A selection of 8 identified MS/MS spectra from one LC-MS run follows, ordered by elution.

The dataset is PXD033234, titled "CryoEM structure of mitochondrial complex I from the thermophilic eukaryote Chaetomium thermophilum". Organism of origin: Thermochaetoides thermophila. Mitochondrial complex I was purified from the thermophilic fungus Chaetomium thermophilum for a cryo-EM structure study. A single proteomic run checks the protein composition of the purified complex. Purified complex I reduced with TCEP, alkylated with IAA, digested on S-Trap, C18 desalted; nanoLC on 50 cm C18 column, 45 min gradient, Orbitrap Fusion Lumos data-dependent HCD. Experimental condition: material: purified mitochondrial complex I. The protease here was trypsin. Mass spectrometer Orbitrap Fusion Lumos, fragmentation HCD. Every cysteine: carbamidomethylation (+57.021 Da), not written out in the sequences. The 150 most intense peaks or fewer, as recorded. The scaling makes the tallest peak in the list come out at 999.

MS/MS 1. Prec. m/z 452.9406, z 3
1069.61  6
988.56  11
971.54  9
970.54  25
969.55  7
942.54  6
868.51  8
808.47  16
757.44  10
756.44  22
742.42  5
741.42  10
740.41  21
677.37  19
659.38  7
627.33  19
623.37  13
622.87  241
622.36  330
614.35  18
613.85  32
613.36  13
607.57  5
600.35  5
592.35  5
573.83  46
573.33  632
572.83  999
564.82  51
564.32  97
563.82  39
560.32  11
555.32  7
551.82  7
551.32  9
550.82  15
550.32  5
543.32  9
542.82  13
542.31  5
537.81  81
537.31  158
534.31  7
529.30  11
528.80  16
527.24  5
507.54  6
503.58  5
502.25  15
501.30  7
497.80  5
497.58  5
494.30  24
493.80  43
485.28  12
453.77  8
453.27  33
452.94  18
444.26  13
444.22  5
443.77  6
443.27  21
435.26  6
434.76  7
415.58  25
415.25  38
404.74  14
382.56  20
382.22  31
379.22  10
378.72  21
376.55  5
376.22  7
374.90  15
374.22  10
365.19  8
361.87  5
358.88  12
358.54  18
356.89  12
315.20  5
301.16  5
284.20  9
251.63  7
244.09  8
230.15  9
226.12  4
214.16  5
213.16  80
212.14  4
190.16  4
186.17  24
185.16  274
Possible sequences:
  IVASTKLNRAQR	fairly confident, 90%
Mods: none
Precursor error: +0.2 ppm
Precursor neutral mass: 1355.800 Da
Labelled peaks: 374.22 = y3, 443.27 = y7^2+, 493.80 = y8^2+, 537.31 = y9^2+, 358.54 = y9^3+, 572.83 = y10^2+, 382.22 = y10^3+, 622.36 = y11^2+, 415.25 = y11^3+, 213.16 = b2, 284.20 = b3, 627.33 = y5-NH3, 740.41 = y6-NH3, 868.51 = y7-NH3, 434.76 = y7-NH3^2+, 969.55 = y8-NH3, 485.28 = y8-NH3^2+, 528.80 = y9-NH3^2+, 563.82 = y10-H2O^2+, 564.32 = y10-NH3^2+, 613.36 = y11-H2O^2+, 613.85 = y11-NH3^2+, 185.16 = a2, 452.94 = p^3+, 212.14 = internal TK-H2O, 230.15 = internal TK, 186.17 = a2 13C, 214.16 = b2 13C, 358.88 = y9^3+ 13C, 382.56 = y10^3+ 13C, 415.58 = y11^3+ 13C, 435.26 = y7-NH3^2+ 13C, 443.77 = y7^2+ 13C, 494.30 = y8^2+ 13C, 529.30 = y9-NH3^2+ 13C, 537.81 = y9^2+ 13C, 564.82 = y10-NH3^2+ 13C, 573.33 = y10^2+ 13C, 573.83 = y10^2+ 13C2, 614.35 = y11-NH3^2+ 13C, 622.87 = y11^2+ 13C, 623.37 = y11^2+ 13C2, 741.42 = y6-NH3 13C, 742.42 = y6-NH3 13C2

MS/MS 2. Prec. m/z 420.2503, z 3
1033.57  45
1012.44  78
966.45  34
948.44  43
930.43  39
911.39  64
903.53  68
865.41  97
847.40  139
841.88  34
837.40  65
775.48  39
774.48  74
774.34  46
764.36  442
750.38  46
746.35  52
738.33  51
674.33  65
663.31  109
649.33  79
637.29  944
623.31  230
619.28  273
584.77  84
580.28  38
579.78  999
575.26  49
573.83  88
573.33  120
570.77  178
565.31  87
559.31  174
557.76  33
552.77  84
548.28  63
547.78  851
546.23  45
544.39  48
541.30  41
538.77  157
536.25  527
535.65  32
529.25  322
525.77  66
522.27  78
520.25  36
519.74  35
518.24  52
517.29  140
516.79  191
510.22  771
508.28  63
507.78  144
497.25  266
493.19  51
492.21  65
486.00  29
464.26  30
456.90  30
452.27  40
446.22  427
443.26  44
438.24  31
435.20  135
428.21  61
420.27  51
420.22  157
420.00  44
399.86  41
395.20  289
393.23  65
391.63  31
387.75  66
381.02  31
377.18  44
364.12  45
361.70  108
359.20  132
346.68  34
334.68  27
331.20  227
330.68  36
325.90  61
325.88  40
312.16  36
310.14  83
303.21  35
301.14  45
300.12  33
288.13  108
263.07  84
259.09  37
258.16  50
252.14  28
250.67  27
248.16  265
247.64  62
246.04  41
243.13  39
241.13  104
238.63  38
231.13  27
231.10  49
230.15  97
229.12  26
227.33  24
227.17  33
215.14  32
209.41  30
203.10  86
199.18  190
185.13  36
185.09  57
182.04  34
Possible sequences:
  IIEETEKIKR	fairly confident, 90%
Mods: none
Precursor error: -0.1 ppm
Precursor neutral mass: 1257.729 Da
Labelled peaks: 303.21 = y2, 544.39 = y4, 774.48 = y6, 387.75 = y6^2+, 903.53 = y7, 452.27 = y7^2+, 516.79 = y8^2+, 573.33 = y9^2+, 227.17 = b2, 443.26 = y7-H2O^2+, 507.78 = y8-H2O^2+, 199.18 = a2, 508.28 = y8-H2O^2+ 13C, 517.29 = y8^2+ 13C, 573.83 = y9^2+ 13C, 775.48 = y6 13C

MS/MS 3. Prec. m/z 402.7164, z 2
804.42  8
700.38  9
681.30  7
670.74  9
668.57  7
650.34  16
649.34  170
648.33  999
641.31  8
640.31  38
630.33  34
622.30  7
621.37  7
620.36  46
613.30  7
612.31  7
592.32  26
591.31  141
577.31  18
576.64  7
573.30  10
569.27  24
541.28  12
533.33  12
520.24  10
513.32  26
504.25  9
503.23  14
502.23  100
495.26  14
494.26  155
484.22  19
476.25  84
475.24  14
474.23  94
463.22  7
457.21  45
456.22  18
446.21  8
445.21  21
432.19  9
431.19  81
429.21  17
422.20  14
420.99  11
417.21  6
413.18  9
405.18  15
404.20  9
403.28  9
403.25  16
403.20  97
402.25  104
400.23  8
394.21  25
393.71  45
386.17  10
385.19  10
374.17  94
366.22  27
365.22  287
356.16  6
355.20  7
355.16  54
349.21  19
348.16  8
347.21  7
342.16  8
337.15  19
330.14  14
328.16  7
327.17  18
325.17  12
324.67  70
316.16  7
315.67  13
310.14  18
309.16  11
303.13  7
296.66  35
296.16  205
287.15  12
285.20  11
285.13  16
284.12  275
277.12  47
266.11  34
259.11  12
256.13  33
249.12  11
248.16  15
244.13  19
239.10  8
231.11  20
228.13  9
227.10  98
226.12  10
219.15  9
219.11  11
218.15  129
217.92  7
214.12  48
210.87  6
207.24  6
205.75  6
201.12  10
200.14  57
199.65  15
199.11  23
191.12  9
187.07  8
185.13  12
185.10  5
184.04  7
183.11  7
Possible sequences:
  GVGPEFAK	confident, 99%
Mods: none
Precursor error: +0.6 ppm
Precursor neutral mass: 803.418 Da
Labelled peaks: 218.15 = y2, 365.22 = y3, 494.26 = y4, 591.31 = y5, 296.16 = y5^2+, 648.33 = y6, 324.67 = y6^2+, 214.12 = b3, 200.14 = y2-H2O, 201.12 = y2-NH3, 347.21 = y3-H2O, 476.25 = y4-H2O, 573.30 = y5-H2O, 287.15 = y5-H2O^2+, 630.33 = y6-H2O, 315.67 = y6-H2O^2+, 316.16 = y6-NH3^2+, 422.20 = b5-H2O, 569.27 = b6-H2O, 640.31 = b7-H2O, 393.71 = p-H2O^2+, 804.42 = p, 191.12 = internal FA-CO, 199.11 = internal PE-CO, 219.11 = internal FA, 227.10 = internal PE, 249.12 = internal EF-CO, 259.11 = internal EF-H2O, 266.11 = internal GPE-H2O, 277.12 = internal EF, 284.12 = internal GPE, 330.14 = internal EFA-H2O, 348.16 = internal EFA, 374.17 = internal PEF, 431.19 = internal GPEF, 445.21 = internal PEFA, 219.15 = y2 13C, 285.13 = internal GPE 13C, 296.66 = y5^2+ 13C, 325.17 = y6^2+ 13C, 366.22 = y3 13C, 394.21 = p-H2O^2+ 13C, 432.19 = internal GPEF 13C, 446.21 = internal PEFA 13C, 495.26 = y4 13C, 592.32 = y5 13C, 641.31 = b7-H2O 13C, 649.34 = y6 13C, 650.34 = y6 13C2

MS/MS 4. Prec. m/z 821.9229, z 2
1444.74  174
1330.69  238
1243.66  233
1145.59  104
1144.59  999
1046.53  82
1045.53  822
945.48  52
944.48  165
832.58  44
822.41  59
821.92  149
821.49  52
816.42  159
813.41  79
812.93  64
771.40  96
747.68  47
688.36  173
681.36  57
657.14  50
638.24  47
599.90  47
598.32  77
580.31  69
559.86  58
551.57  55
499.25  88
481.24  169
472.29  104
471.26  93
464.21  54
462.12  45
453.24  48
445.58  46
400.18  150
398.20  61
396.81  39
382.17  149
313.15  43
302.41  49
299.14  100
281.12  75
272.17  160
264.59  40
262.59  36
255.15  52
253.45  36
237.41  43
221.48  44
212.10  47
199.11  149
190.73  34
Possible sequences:
  TPNSVVTQQSESLPR	confident, 99%
Mods: none
Precursor error: -0.6 ppm
Precursor neutral mass: 1641.831 Da
Labelled peaks: 272.17 = y2, 472.29 = y4, 688.36 = y6, 816.42 = y7, 944.48 = y8, 1045.53 = y9, 1144.59 = y10, 1243.66 = y11, 1330.69 = y12, 1444.74 = y13, 771.40 = y14^2+, 199.11 = b2, 313.15 = b3, 400.18 = b4, 499.25 = b5, 598.32 = b6, 255.15 = y2-NH3, 382.17 = b4-H2O, 481.24 = b5-H2O, 580.31 = b6-H2O, 681.36 = b7-H2O, 471.26 = a5, 813.41 = p-NH3^2+, 821.92 = p^2+, 212.10 = internal PN, 281.12 = internal PNS-H2O, 299.14 = internal PNS, 398.20 = internal PNSV, 945.48 = y8 13C, 1046.53 = y9 13C, 1145.59 = y10 13C

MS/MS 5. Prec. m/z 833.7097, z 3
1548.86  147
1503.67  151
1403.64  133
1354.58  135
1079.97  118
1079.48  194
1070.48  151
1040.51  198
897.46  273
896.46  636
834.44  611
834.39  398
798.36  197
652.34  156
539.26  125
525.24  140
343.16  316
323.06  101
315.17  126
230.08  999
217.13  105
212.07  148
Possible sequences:
  DNIATADGHTTTTCGSPFLSNYR	fairly confident, 90%
Mods: only the fixed ones
Precursor error: -2.4 ppm
Precursor neutral mass: 2498.107 Da
Labelled peaks: 539.26 = y4, 652.34 = y5, 896.46 = y7, 1040.51 = y9, 1503.67 = y13, 230.08 = b2, 343.16 = b3, 1070.48 = y20-NH3^2+, 212.07 = b2-H2O, 1079.48 = b11-H2O, 315.17 = a3, 897.46 = y7 13C

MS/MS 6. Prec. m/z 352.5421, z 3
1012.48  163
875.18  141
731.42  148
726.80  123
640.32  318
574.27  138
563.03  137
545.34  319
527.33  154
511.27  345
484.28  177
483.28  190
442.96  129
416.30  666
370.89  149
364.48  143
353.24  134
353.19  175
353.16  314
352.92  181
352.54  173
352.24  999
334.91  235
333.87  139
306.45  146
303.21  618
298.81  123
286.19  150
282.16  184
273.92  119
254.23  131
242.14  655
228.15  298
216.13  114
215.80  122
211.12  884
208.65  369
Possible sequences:
  ARPWELKR	confident, 99%
Mods: none
Precursor error: +0.8 ppm
Precursor neutral mass: 1054.604 Da
Labelled peaks: 303.21 = y2, 416.30 = y3, 208.65 = y3^2+, 545.34 = y4, 731.42 = y5, 228.15 = b2, 511.27 = b4, 640.32 = b5, 286.19 = y2-NH3, 527.33 = y4-H2O, 211.12 = b2-NH3, 483.28 = a4, 352.54 = p^3+

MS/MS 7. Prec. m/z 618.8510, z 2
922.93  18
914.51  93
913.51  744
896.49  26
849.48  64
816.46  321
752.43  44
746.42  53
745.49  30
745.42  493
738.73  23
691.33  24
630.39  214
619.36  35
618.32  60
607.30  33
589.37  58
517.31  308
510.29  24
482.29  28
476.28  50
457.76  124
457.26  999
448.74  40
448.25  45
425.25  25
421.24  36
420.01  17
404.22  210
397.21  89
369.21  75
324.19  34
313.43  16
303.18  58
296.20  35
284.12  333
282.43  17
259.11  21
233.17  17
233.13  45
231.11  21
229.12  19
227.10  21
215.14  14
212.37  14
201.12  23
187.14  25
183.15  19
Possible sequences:
  (-17.03)-QVIPADILTQR	confident, 99%
Mods: cyclisation to pyroglutamate on the N-terminus
Precursor error: +0.0 ppm
Precursor neutral mass: 1235.687 Da
Labelled peaks: 303.18 = y2, 404.22 = y3, 517.31 = y4, 630.39 = y5, 745.42 = y6, 816.46 = y7, 913.51 = y8, 457.26 = y8^2+, 324.19 = b3, 421.24 = b4, 607.30 = b6, 896.49 = y8-NH3, 448.25 = y8-H2O^2+, 448.74 = y8-NH3^2+, 296.20 = a3, 187.14 = internal LT-CO, 201.12 = internal DI-CO, 215.14 = internal LT, 229.12 = internal DI, 284.12 = internal PAD, 397.21 = internal IPAD, 510.29 = internal PADIL, 457.76 = y8^2+ 13C, 746.42 = y6 13C, 914.51 = y8 13C

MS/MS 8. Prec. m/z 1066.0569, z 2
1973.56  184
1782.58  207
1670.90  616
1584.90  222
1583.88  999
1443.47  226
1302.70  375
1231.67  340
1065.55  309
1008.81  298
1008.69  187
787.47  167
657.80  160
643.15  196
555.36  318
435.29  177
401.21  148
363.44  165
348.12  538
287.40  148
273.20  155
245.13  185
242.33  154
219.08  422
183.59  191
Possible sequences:
  M(+15.99)AEISPALAAYDVVEPVALR	fairly confident, 90%
Mods: oxidation on M1
Precursor error: -1.8 ppm
Precursor neutral mass: 2130.099 Da
Labelled peaks: 555.36 = y5, 1231.67 = y11, 1302.70 = y12, 1583.88 = y15, 1670.90 = y16, 219.08 = b2, 348.12 = b3